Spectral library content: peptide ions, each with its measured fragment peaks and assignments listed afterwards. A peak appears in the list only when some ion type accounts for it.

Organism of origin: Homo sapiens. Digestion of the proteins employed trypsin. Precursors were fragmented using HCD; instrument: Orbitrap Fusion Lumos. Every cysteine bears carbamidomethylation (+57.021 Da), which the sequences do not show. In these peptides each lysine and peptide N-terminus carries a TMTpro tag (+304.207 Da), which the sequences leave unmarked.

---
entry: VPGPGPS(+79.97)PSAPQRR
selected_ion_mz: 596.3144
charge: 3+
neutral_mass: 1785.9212
mz: [112.087, 155.082, 167.082, 175.119, 185.092, 226.119, 270.156, 278.669, 305.214, 309.156, 314.188, 376.288, 397.717, 404.283, 406.230, 489.267, 517.778, 539.305, 556.331, 558.357, 563.655, 566.304, 610.342, 627.367, 637.341, 643.341, 697.373, 712.431, 714.400, 794.426, 811.452, 880.473, 977.526, 1034.548, 1285.673]
h: [26, 62, 56, 243, 22, 32, 23, 81, 208, 75, 31, 210, 30, 715, 306, 102, 24, 106, 51, 360, 950, 177, 43, 22, 43, 999, 73, 118, 31, 71, 46, 29, 59, 43, 96]
ann: ["immonium R-NH3", "PG internal", "PS-H2O internal", "y1+", "PS internal", "PQ internal", "y4-NH3++", "y4++", "whole tag", "PGPG internal", "y5++", "a1+", "y7-NH3++", "b1+", "y7++", "y9-H3PO4++", "y10-H3PO4++", "y4-NH3+", "y4+", "b3+", "prec-H3PO4+++", "y11-H3PO4++", "y5-NH3+", "y5+", "PSAPQR internal", "y13-H3PO4++", "y6-NH3+", "b5+", "y6+", "y7-NH3+", "y7+", "y8-H3PO4+", "y9-H3PO4+", "y10-H3PO4+", "y13-H3PO4+"]
Confidence: very strong, 99%